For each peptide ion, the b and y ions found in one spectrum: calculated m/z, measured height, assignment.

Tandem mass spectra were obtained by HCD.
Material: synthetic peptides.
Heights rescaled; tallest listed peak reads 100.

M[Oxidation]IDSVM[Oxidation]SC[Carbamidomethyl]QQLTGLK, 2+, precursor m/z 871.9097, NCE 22
147.113	16	y(1)
260.197	5	y(2)
261.127	38	b(2)
317.218	37	y(3)
376.154	40	b(3)
418.266	39	y(4)
463.186	18	b(4)
531.350	17	y(5)
562.254	19	b(5)
591.286	4	y(10)++
640.820	5	y(11)++
659.409	15	y(6)
684.336	4	y(12)++
709.290	29	b(6)
741.850	18	y(13)++
787.467	14	y(7)
796.322	6	b(7)
798.392	4	y(14)++
947.498	22	y(8)
956.352	5	b(8)
1034.530	69	y(9)
1084.411	7	b(9)
1181.565	100	y(10)
1212.469	9	b(10)
1280.634	21	y(11)
1325.553	17	b(11)
1367.666	35	y(12)
1426.601	16	b(12)
1482.693	57	y(13)
1596.707	15	b(14)

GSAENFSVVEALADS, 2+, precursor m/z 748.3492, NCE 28
106.050	25	y(1)
221.077	100	y(2)
292.114	35	y(3)
345.140	18	b(4)
405.198	27	y(4)
476.235	17	y(5)
605.278	15	y(6)
606.252	34	b(6)
704.346	39	y(7)
792.352	20	b(8)
891.421	17	b(9)
1091.500	41	b(11)
1204.584	26	b(12)

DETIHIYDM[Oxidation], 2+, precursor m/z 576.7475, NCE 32
166.053	100	y(1)
245.077	70	b(2)
281.080	89	y(2)
346.124	25	b(3)
444.144	18	y(3)
459.209	4	b(4)
557.228	10	y(4)
596.267	85	b(5)
694.286	32	y(5)
709.352	53	b(6)
807.371	16	y(6)
872.415	23	b(7)
908.418	41	y(7)
987.442	41	b(8)

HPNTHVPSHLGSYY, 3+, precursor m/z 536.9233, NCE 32
182.081	100	y(1)
235.119	40	b(2)
294.138	93	b(5)++
343.672	36	b(6)++
345.145	14	y(2)
349.162	13	b(3)
392.198	2	b(7)++
435.714	5	b(8)++
450.210	23	b(4)
462.217	7	y(8)++
504.244	24	b(9)++
511.751	5	y(9)++
560.786	13	b(10)++
580.280	12	y(10)++
587.268	71	b(5)
589.297	21	b(11)++
602.282	4	y(5)
630.804	2	y(11)++
632.813	5	b(12)++
687.826	2	y(12)++
714.344	21	b(13)++
736.352	3	y(13)++
739.341	8	y(6)
783.390	2	b(7)
826.373	3	y(7)
870.422	5	b(8)
923.426	44	y(8)
1007.481	2	b(9)
1022.494	4	y(9)

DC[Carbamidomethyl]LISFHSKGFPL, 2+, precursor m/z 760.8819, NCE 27
132.102	1	y(1)
229.155	100	y(2)
276.065	29	b(2)
376.223	3	y(3)
389.149	32	b(3)
393.219	1	y(7)++
433.245	1	y(4)
466.753	1	y(8)++
502.233	6	b(4)
510.269	2	y(9)++
544.763	1	b(9)++
561.340	3	y(5)
566.811	5	y(10)++
573.274	2	b(10)++
589.265	2	b(5)
623.353	5	y(11)++
646.808	5	b(11)++
648.372	6	y(6)
695.335	4	b(12)++
703.368	5	y(12)++
736.333	1	b(6)
785.430	9	y(7)
873.392	3	b(7)
932.499	5	y(8)
960.424	2	b(8)
1019.531	19	y(9)
1088.519	3	b(9)
1132.615	7	y(10)
1145.541	3	b(10)
1245.699	2	y(11)
1292.609	20	b(11)

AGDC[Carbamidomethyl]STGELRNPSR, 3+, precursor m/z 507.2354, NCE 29
129.066	12	b(2)
175.119	4	y(1)
244.093	10	b(3)
315.178	1	y(5)++
359.204	2	y(3)
371.720	12	y(6)++
404.123	2	b(4)
436.241	2	y(7)++
464.752	18	y(8)++
473.247	2	y(4)
491.155	1	b(5)
515.275	35	y(9)++
558.791	100	y(10)++
638.807	73	y(11)++
696.320	44	y(12)++
724.831	51	y(13)++
742.432	1	y(6)

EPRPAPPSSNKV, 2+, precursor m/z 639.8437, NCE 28
246.181	12	y(2)
324.677	1	b(6)++
360.224	2	y(3)
383.204	6	b(3)
447.256	4	y(4)
526.796	3	y(10)++
534.288	5	y(5)
551.294	19	b(5)
575.322	100	y(11)++
581.304	10	b(11)++
631.341	68	y(6)
648.346	5	b(6)
728.394	11	y(7)
832.431	9	b(8)
896.484	4	y(9)
919.463	9	b(9)
1033.506	19	b(10)

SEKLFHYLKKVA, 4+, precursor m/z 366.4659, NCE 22
189.123	7	y(2)
217.082	25	b(2)
286.845	21	y(7)+++
317.218	11	y(3)
335.868	13	y(8)+++
361.234	26	y(6)++
371.698	11	b(6)++
416.261	100	y(10)+++
429.763	85	y(7)++
445.313	16	y(4)
458.261	31	b(4)
458.603	23	b(11)+++
459.275	94	y(11)+++
503.298	47	y(8)++
558.397	11	y(5)
559.840	25	y(9)++

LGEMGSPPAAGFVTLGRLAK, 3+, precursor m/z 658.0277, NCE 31
147.113	20	y(1)
171.113	5	b(2)
218.150	9	y(2)
300.155	8	b(3)
329.224	4	y(6)++
331.234	5	y(3)
379.748	17	y(7)++
429.282	18	y(8)++
487.335	3	y(4)
502.816	6	y(9)++
531.327	12	y(10)++
544.357	37	y(5)
566.846	9	y(11)++
650.890	68	y(13)++
672.302	22	b(7)
758.488	100	y(7)
821.424	3	b(17)++
840.392	13	b(9)
857.557	40	y(8)
877.967	5	b(18)++
911.429	6	b(10)
913.485	5	b(19)++
929.996	4	y(19)++
968.451	33	b(11)
1004.625	10	y(9)
1061.647	29	y(10)
1115.519	15	b(12)
1132.684	12	y(11)
1203.721	6	y(12)
1300.774	20	y(13)

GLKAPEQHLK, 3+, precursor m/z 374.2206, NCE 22
147.113	10	y(1)
171.113	14	b(2)
199.132	4	y(3)++
234.152	2	b(5)++
260.197	9	y(2)
263.161	11	y(4)++
298.674	4	b(6)++
299.208	2	b(3)
327.682	1	y(5)++
362.703	2	b(7)++
370.245	20	b(4)
376.208	39	y(6)++
397.256	13	y(3)
411.727	36	y(7)++
431.233	11	b(8)++
475.775	100	y(8)++
487.775	6	b(9)++
525.314	12	y(4)
532.317	2	y(9)++
596.340	9	b(6)
654.357	5	y(5)
724.399	3	b(7)
751.410	17	y(6)
822.447	6	y(7)
861.458	1	b(8)

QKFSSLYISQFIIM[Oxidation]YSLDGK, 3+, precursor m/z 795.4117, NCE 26
147.113	9	y(1)
204.134	26	y(2)
319.161	25	y(3)
415.192	4	y(7)++
427.724	7	b(7)++
432.245	19	y(4)
471.734	17	y(8)++
484.266	4	b(8)++
519.277	39	y(5)
527.782	7	b(9)++
528.276	20	y(9)++
591.811	12	b(10)++
601.810	16	y(10)++
665.346	18	b(11)++
665.839	33	y(11)++
682.341	45	y(6)
691.377	12	b(6)
709.355	11	y(12)++
721.888	8	b(12)++
829.376	58	y(7)
854.441	37	b(7)
942.460	100	y(8)
967.525	20	b(8)
1054.557	7	b(9)
1055.544	57	y(9)
1182.615	11	b(10)
1202.613	47	y(10)
1329.684	8	b(11)
1330.671	16	y(11)
1417.703	9	y(12)